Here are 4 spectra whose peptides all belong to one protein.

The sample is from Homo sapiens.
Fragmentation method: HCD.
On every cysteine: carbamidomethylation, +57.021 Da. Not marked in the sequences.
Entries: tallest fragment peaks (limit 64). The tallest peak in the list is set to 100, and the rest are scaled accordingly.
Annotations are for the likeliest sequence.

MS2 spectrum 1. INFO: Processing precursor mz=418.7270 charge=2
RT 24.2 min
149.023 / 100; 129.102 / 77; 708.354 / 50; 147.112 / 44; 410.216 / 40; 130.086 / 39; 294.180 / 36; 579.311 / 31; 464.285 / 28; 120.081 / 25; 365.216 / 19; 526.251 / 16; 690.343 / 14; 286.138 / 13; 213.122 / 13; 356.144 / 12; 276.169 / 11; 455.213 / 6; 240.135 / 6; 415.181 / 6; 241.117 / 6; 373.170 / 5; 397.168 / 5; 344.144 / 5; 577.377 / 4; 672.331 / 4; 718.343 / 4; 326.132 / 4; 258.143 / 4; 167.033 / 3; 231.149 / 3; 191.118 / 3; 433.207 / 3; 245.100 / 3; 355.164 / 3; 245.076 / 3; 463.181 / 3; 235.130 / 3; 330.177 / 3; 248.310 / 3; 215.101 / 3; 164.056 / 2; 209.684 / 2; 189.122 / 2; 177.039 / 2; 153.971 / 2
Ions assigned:
mz,ion
147.112,y1
294.180,y2
365.216,y3
464.285,y4
579.311,y5
708.354,y6
258.143,b2
373.170,b3
690.343,b6
129.102,y1-H2O
130.086,y1-NH3
276.169,y2-H2O
240.135,b2-H2O
241.117,b2-NH3
355.164,b3-H2O
356.144,b3-NH3
455.213,b4-NH3
526.251,b5-NH3
672.331,b6-H2O
410.216,prec-NH3++
215.101,internal DV
245.076,internal ED
286.138,internal DVA
326.132,internal EDV-H2O
344.144,internal EDV
415.181,internal EDVA
433.207,internal DVAF
120.081,imm(F)
Candidate: KEDVAFK (confident)

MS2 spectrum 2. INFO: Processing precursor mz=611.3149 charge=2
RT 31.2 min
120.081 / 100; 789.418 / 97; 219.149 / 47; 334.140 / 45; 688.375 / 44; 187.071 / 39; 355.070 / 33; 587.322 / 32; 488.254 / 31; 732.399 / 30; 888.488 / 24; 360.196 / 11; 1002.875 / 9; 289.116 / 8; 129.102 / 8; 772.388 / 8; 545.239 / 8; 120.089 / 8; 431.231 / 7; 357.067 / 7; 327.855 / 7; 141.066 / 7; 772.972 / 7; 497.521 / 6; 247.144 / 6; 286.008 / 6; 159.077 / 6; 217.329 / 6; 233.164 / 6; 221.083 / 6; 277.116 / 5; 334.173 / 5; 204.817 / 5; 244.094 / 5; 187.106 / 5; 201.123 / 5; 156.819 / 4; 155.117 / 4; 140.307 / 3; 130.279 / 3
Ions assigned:
mz,ion
360.196,y3
488.254,y4
587.322,y5
688.375,y6
789.418,y7
888.488,y8
187.071,b2
334.140,b3
772.388,y7-NH3
159.077,a2
201.123,internal VT
219.149,internal FV-CO
247.144,internal FV
277.116,internal EF
120.081,imm(F)
Candidate: GEFVTTVQQRG (confident)

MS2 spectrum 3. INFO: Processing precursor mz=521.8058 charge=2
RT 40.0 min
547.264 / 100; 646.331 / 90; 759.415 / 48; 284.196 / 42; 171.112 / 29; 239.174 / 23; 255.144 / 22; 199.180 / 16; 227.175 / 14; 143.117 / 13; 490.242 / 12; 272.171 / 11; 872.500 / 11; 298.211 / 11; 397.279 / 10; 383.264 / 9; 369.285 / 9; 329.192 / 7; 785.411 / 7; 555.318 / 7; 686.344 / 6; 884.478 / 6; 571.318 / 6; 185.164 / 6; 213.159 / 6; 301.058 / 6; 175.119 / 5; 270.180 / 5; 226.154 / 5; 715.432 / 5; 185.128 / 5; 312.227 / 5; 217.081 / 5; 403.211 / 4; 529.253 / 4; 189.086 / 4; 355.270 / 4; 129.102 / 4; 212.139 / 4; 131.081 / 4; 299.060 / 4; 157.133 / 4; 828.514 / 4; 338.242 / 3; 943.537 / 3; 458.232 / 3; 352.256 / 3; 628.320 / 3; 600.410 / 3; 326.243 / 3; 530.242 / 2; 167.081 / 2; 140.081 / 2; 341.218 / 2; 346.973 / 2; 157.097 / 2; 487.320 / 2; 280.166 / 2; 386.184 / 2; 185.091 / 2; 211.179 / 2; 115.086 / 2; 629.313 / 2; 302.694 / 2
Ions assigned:
mz,ion
175.119,y1
272.171,y2
403.211,y3
490.242,y4
547.264,y5
646.331,y6
759.415,y7
872.500,y8
943.537,y9
171.112,b2
284.196,b3
397.279,b4
255.144,y2-NH3
386.184,y3-NH3
529.253,y5-H2O
530.242,y5-NH3
628.320,y6-H2O
143.117,a2
369.285,a4
129.102,internal VG-CO
157.097,internal VG
157.133,internal AI-CO
185.128,internal AI
185.164,internal LV-CO
199.180,internal IL-CO
213.159,internal LV
227.175,internal IL
270.180,internal LVG
298.211,internal AIL
326.243,internal ILV
383.264,internal ILVG
Candidate: VAILVGSMPR (confident)

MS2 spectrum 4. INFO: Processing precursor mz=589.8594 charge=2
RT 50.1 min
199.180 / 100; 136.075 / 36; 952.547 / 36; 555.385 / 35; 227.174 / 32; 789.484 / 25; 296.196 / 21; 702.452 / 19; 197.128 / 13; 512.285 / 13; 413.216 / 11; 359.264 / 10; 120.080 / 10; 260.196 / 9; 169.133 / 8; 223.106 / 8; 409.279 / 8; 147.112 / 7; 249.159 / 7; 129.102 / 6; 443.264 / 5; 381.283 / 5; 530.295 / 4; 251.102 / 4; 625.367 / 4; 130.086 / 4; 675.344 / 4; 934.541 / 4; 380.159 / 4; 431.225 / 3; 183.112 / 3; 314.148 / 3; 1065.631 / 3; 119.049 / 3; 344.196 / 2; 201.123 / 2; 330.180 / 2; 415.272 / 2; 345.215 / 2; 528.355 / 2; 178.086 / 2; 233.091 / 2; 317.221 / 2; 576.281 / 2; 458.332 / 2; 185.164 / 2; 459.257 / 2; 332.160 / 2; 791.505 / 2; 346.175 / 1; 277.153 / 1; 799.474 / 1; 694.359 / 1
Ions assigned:
mz,ion
147.112,y1
260.196,y2
359.264,y3
458.332,y4
555.385,y5
702.452,y6
789.484,y7
952.547,y8
1065.631,y9
227.174,b2
129.102,y1-H2O
130.086,y1-NH3
934.541,y8-H2O
459.257,b4-H2O
199.180,a2
169.133,internal PV-CO
197.128,internal PV
223.106,internal YS-CO
233.091,internal YS-H2O
249.159,internal LY-CO
251.102,internal YS
277.153,internal LY
296.196,internal PVV
314.148,internal SFP-H2O
332.160,internal SFP
344.196,internal FPV
409.279,internal PVVI
431.225,internal SFPV
443.264,internal FPVV
120.080,imm(F)
136.075,imm(Y)
Candidate: LLYSFPVVIK (confident)

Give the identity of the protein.
Malate dehydrogenase, cytoplasmic (MDH1, P40925).

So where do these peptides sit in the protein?
KEDVAFK (73-79), VAILVGSMPR (83-92), GEFVTTVQQRG (221-231), LLYSFPVVIK (284-293).

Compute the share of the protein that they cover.
11% (38 of 334 residues).